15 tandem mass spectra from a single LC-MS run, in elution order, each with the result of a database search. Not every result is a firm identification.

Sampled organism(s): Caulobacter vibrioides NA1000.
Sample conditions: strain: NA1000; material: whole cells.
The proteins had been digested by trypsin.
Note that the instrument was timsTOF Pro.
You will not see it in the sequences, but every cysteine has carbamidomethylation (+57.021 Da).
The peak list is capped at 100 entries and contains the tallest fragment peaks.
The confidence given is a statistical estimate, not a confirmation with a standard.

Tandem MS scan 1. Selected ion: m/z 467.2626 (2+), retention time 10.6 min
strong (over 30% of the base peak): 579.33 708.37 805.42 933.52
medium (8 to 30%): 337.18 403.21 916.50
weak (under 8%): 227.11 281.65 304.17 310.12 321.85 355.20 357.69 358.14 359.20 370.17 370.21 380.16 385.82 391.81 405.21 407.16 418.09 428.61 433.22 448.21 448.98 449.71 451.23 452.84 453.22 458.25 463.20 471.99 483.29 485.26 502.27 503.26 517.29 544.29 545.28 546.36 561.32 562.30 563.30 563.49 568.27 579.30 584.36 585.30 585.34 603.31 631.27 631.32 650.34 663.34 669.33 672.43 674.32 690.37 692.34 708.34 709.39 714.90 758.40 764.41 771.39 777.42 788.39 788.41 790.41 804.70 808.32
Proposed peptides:
#1 KPEKFER [0.99]
Matched intensity: 72%
Fragment assignments:
805.42	y6
933.52	parent
708.37	y5
579.33	y4
403.21	y6++
337.18	b3-H2O
355.20	b3
788.39	y6-NH3
451.23	y3
458.25	parent-H2O++
281.65	y4-NH3++
405.21	internal EKF
561.32	y4-H2O
304.17	y2
433.22	y3-H2O
483.29	b4
562.30	y4-NH3

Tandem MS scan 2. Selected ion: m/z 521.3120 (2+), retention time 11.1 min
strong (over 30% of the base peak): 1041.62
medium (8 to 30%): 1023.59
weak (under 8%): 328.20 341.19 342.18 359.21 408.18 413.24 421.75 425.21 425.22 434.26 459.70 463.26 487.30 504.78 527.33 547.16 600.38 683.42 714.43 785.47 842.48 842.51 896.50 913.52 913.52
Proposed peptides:
#1 KAGANLKPSR [0.99]
Matched intensity: 86%
Fragment assignments:
1041.62	parent
842.48	y8
913.52	y9
487.30	y4
421.75	y8++
714.43	y6
359.21	y3
328.20	b4
600.38	y5
342.18	y3-NH3
785.47	y7
683.42	b7
425.21	b5-NH3
896.50	y9-NH3
341.19	y3-H2O
413.24	y8-NH3++
434.26	b9++

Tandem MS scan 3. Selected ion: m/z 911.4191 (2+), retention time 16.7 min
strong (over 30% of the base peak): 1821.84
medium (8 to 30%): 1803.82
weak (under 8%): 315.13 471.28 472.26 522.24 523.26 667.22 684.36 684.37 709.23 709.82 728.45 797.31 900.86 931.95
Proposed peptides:
#1 KAAAENVHCYGVNTCK [0.60]
#2 anything else [0.40]
Fragment assignments:
1821.84	parent
522.24	y4
684.37	b7

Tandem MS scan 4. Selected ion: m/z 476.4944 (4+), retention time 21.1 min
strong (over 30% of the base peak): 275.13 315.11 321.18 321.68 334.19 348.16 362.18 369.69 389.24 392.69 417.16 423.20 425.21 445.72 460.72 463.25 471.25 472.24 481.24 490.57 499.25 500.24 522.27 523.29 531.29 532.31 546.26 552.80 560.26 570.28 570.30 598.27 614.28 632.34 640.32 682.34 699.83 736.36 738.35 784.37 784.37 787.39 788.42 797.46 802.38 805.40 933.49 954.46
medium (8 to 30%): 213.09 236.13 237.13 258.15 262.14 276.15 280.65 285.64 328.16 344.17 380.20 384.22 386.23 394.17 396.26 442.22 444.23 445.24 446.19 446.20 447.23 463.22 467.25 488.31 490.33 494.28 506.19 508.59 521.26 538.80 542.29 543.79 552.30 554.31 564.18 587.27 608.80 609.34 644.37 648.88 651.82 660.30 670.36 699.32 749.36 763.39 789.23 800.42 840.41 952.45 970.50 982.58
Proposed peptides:
#1 EIHHAVDPAKSDDVLEK [0.99]
Matched intensity: 34%
Fragment assignments:
570.28	b5-H2O
499.25	b4-H2O
472.24	parent-NH3++++
784.37	b7-H2O
423.20	internal HAVD
614.28	internal PAKSDD
933.49	y8
389.24	y3
417.16	internal SDDV
392.69	b7-H2O++
787.39	y7-H2O
805.40	y7
362.18	b3-H2O
699.83	b13-NH3++
802.38	b7
258.15	y2-H2O
542.29	y10-H2O++
488.31	y4
276.15	y2
380.20	b3
508.59	y14+++
384.22	internal PAKS
285.64	b5-H2O++
699.32	b13-H2O++
749.36	b14-NH3++
608.80	y11++
467.25	y8++
444.23	y16++++
952.45	b9-H2O
446.19	internal KSDD

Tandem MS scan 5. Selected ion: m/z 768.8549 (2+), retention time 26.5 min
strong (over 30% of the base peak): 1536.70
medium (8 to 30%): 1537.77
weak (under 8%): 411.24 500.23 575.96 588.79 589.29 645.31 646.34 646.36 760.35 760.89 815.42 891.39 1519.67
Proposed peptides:
#1 IMREDMDSMGPVR [0.60]
#2 anything else [0.40]
Fragment assignments:
1536.70	parent
646.34	y6
891.39	b7
411.24	y4-NH3
760.35	parent-NH3++
645.31	b5

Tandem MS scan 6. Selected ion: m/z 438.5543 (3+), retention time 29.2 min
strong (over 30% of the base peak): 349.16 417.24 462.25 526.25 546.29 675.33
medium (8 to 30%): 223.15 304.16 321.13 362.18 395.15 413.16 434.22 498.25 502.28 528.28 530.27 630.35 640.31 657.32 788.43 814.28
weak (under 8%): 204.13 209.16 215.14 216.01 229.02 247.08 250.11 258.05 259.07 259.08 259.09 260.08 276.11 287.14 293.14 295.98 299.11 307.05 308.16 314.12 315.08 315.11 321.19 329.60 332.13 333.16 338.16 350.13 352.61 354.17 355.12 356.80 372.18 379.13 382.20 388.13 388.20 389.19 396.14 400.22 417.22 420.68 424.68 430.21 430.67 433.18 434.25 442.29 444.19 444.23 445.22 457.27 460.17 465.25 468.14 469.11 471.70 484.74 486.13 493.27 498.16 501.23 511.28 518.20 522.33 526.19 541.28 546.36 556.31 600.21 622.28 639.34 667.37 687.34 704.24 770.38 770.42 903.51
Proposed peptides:
#1 M[+15.9949]QHILEELER [0.99]
Matched intensity: 53%
Fragment assignments:
546.29	y4
675.33	y5
417.24	y3
526.25	b4
349.16	b3-CH4SO
462.25	b4-CH4SO
657.32	y5-H2O
528.28	y4-H2O
413.16	b3
395.15	b3-H2O
304.16	y2
498.25	a4
788.43	y6
396.14	b3-NH3
259.09	internal EE
287.14	y2-NH3
400.22	y3-NH3
417.22	parent-CH4SO+++
639.34	b5
259.07	b2-NH3

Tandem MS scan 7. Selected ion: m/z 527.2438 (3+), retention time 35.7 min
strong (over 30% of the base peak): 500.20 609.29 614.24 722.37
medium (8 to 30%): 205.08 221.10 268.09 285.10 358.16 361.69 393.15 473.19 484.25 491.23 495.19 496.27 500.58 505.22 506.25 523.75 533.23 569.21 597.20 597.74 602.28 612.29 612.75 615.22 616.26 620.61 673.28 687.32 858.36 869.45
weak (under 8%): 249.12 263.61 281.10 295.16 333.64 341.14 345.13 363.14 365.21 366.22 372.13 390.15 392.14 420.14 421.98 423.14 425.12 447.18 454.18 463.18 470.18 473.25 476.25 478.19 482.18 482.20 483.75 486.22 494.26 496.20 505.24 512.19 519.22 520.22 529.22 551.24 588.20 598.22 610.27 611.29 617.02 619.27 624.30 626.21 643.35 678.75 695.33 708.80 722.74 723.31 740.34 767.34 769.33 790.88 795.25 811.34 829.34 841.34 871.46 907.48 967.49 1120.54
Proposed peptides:
#1 M[+15.9949]HSQNPFLDEFAK [0.99]
Matched intensity: 47%
Fragment assignments:
722.37	y6
614.24	b5
609.29	y5
500.20	b4
858.36	b7
597.20	b5-NH3
869.45	y7
285.10	b2
602.28	internal PFLDE
358.16	internal LDE
361.69	y6++
673.28	b11-NH3++
372.13	b3
365.21	y3
476.25	y4-H2O
483.75	y8++
708.80	b12-NH3++
486.22	b8++
494.26	y4
841.34	b7-NH3
482.18	b4-H2O
463.18	internal DEFA

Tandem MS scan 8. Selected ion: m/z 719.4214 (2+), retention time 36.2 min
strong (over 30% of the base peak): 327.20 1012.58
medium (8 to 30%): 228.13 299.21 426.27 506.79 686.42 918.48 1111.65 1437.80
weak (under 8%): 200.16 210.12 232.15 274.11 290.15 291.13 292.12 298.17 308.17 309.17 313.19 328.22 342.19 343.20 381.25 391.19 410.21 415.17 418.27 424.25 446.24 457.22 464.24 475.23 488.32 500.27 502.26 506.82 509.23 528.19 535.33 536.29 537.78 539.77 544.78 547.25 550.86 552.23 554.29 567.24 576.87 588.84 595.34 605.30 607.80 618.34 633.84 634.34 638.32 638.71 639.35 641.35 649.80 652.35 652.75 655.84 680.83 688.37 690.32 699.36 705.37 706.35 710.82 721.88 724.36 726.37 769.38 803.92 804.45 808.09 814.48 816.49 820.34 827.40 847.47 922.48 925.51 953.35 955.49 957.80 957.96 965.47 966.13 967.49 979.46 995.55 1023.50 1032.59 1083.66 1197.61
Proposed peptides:
#1 NIVVPTQPTITVR [0.99]
Matched intensity: 41%
Fragment assignments:
1012.58	y9
327.20	b3
426.27	b4
1111.65	y10
686.42	y6
228.13	b2
506.79	y9++
299.21	a3
210.12	b2-H2O
814.48	y7
488.32	y4
995.55	y9-NH3

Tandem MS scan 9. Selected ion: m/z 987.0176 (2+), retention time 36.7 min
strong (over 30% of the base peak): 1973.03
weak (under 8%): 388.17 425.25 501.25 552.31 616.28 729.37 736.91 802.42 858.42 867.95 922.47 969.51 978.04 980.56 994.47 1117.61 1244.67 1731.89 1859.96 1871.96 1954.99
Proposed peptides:
#1 IQGAMLDQHSLQVTYLR [0.90]
Matched intensity: 88%
Fragment assignments:
1973.03	parent
552.31	y4
729.37	b7
1859.96	y16
501.25	b5
1731.89	y15
994.47	b9
1244.67	y10
802.42	y13++
736.91	y12++

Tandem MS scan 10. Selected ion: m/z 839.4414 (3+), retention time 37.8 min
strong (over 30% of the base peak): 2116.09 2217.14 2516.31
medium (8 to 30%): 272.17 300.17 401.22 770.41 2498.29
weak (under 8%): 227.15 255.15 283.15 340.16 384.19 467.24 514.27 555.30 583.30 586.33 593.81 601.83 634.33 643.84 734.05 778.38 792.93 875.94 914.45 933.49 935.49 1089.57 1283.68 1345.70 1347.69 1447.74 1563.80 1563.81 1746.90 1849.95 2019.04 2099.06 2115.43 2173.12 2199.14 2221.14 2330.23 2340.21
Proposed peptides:
#1 WITPGIVDAHSHLGVYPSPGVSAR [0.90]
Matched intensity: 80%
Fragment assignments:
2116.09	y21
2217.14	y22
2516.31	parent
401.22	b3
770.41	y8
300.17	b2
272.17	a2
2330.23	y23
933.49	y9
2019.04	y20
1089.57	y11
586.33	y6
1746.90	b16
935.49	b9-H2O
555.30	b5
2099.06	y21-NH3
467.24	y9++
1563.80	y15
2199.14	y22-H2O
601.83	y12++

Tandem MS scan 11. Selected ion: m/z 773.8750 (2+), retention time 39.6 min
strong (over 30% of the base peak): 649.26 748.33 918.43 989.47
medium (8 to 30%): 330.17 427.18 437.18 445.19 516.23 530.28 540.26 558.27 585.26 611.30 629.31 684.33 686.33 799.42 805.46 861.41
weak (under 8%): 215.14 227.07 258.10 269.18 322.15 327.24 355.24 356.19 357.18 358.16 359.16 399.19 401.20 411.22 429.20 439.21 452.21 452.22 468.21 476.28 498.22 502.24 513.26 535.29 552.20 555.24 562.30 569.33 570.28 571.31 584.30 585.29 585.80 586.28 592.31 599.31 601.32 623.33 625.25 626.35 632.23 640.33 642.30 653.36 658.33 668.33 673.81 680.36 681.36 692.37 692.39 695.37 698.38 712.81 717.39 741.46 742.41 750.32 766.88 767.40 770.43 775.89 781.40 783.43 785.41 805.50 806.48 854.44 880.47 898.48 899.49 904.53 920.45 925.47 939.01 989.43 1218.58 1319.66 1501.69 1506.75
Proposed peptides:
#1 SIEDLAGLVPDDM[+15.9949]R [0.99]
Matched intensity: 71%
Fragment assignments:
649.26	y5
918.43	y8
748.33	y6
989.47	y9
585.26	y5-CH4SO
445.19	b4
530.28	a5
861.41	y7
686.33	b7
540.26	b5-H2O
684.33	y6-CH4SO
611.30	b6-H2O
799.42	b8
629.31	b6
437.18	y3
330.17	b3
558.27	b5
427.18	b4-H2O
925.47	y9-CH4SO
781.40	b8-H2O
322.15	y2
899.49	b9 isotope
880.47	b9-H2O
898.48	b9
668.33	b7-H2O
429.20	internal EDLA
358.16	internal IED
357.18	internal DLAG
632.23	y5-NH3
552.20	y4
673.81	y12++
Likely interfering peptide: LLDGDQVISM[+15.9949]AVLR (2+, m/z 773.42): b6 642.30, y6 692.37, y7 805.46, y8 904.53, y12 1319.66

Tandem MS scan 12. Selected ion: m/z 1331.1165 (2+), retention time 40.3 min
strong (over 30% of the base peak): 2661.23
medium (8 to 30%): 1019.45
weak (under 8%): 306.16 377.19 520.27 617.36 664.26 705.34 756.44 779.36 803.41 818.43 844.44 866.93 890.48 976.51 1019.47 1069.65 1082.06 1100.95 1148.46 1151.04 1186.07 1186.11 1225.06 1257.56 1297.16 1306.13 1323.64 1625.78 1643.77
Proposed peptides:
#1 LTTM[+15.9949]ELIASYCLTEPGSGSDAAAMR [0.90]
Matched intensity: 13%
Fragment assignments:
1019.45	y11
377.19	y3
818.43	b7
306.16	y2
705.34	b6

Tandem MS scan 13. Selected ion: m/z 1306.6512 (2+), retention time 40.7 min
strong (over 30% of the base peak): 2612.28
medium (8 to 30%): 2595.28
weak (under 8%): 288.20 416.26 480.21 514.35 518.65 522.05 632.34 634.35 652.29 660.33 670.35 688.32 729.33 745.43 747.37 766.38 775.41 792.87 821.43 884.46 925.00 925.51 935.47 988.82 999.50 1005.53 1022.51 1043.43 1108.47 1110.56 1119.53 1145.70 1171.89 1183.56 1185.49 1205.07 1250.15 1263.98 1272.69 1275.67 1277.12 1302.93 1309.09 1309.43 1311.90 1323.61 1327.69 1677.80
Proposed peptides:
#1 LTVSTYQAASGGGM[+15.9949]EGIEVLSEQLR [0.90]
Matched intensity: 60%
Fragment assignments:
2612.28	parent
416.26	y3
288.20	y2
1677.80	y16
935.47	b9
632.34	y5
1022.51	b10
775.41	b7-H2O
1119.53	b12-NH3
745.43	y6
1323.61	b14-NH3
1272.69	y11

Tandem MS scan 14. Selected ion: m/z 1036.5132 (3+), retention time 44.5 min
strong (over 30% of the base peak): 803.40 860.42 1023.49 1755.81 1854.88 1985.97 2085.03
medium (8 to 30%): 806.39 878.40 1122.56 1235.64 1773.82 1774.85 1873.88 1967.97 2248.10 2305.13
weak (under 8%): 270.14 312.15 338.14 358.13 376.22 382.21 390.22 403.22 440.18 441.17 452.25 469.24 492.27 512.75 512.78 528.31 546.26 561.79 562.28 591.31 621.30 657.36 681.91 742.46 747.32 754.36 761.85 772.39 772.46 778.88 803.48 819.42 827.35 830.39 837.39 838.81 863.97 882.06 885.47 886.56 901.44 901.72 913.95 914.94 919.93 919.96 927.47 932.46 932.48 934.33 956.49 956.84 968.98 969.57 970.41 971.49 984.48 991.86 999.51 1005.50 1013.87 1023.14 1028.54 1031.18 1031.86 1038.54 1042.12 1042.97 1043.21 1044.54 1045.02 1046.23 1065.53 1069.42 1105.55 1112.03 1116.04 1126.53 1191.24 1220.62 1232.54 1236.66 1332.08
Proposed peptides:
#1 GSALTGGLDLNGDGDTLDTVLVYGPNTTNTR [0.90]
Matched intensity: 67%
Fragment assignments:
2085.03	b22
860.42	y8
1023.49	y9
803.40	y7
1854.88	b20-H2O
1985.97	b21
1755.81	b19-H2O
1235.64	y11
1773.82	b19
2248.10	b23
2305.13	b24
1967.97	b21-H2O
1122.56	y10
885.47	b10
968.98	y18++
999.51	b11
657.36	b8
561.79	y10++
1038.54	b12-H2O
1112.03	y21++
772.39	b9
469.24	b6-H2O

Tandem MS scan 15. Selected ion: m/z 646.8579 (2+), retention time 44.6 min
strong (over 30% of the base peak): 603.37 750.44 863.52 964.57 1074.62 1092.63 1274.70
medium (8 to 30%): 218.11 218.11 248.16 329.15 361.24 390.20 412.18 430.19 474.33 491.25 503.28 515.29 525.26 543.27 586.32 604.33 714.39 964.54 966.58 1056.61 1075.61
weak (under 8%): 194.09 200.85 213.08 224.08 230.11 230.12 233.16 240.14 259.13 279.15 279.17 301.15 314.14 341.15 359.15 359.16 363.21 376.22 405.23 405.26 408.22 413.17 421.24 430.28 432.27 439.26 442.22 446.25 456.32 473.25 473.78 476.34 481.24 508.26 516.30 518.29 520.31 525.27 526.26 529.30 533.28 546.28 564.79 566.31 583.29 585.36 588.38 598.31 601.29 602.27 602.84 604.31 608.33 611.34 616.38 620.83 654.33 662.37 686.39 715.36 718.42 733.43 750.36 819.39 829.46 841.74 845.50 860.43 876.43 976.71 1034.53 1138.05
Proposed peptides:
#1 AEQTLFELLTK [0.99]
Matched intensity: 62%
Fragment assignments:
750.44	y6
1074.62	y9-H2O
863.52	y7
1092.63	y9
603.37	y5
964.57	y8
390.20	internal LFE
474.33	y4
1075.61	y9-NH3
329.15	b3
430.19	b4
361.24	y3
515.29	a5
525.26	b5-H2O
248.16	y2
412.18	b4-H2O
491.25	internal TLFE
543.27	b5
432.27	y7++
413.17	b4-NH3
585.36	y5-H2O
456.32	y4-H2O
602.84	y10-NH3++
819.39	b7
611.34	y10++
526.26	b5-NH3
473.78	y8-H2O++
230.12	internal QT
301.15	a3
845.50	y7-H2O